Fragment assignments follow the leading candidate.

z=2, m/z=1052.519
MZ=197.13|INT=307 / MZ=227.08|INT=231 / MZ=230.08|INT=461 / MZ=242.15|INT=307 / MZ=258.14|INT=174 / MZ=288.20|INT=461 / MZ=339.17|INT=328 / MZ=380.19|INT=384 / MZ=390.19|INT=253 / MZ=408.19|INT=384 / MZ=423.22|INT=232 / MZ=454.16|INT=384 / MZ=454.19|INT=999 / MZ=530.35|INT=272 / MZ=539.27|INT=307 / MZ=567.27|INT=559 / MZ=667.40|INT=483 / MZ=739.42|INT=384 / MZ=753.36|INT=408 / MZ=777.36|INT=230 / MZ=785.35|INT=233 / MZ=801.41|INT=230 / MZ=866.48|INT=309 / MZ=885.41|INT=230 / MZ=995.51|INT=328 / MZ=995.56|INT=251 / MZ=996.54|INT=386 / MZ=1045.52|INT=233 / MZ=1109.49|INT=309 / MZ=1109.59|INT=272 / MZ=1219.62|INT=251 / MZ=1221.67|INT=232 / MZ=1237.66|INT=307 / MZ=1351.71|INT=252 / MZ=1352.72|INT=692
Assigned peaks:
197.13  a2
288.20  y2
339.17  b3
380.19  internal HLE
454.19  b4
567.27  b5
667.40  y5
753.36  b6
866.48  y7
995.51  y8
1219.62  y10-17
1351.71  y11
Best hit: [Gln->pyro-Glu]-QLNDLWDQIEQAHLELR
Probability: 0.99
PTMs: cyclisation to pyroglutamate on the N-terminus
Molecular formula: C93H142N26O30
Bonds covered: 8 of 16
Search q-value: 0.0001
From protein: Cell division cycle 5-like protein (CDC5L, Q99459)
Residues: 734-750
Organism: Homo sapiens
Neutral mass: 2103.023 Da
Stretches of unproven order: Q1-N3, D7-I9, Q11-A12, H13-E15, L16-R17

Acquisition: The origin of the sample is Homo sapiens. The sample: strain: induced pluripotent stem cell line 606A1, passage 46; material: cell lysate. Digestion protease: trypsin. Measured on TripleTOF 5600.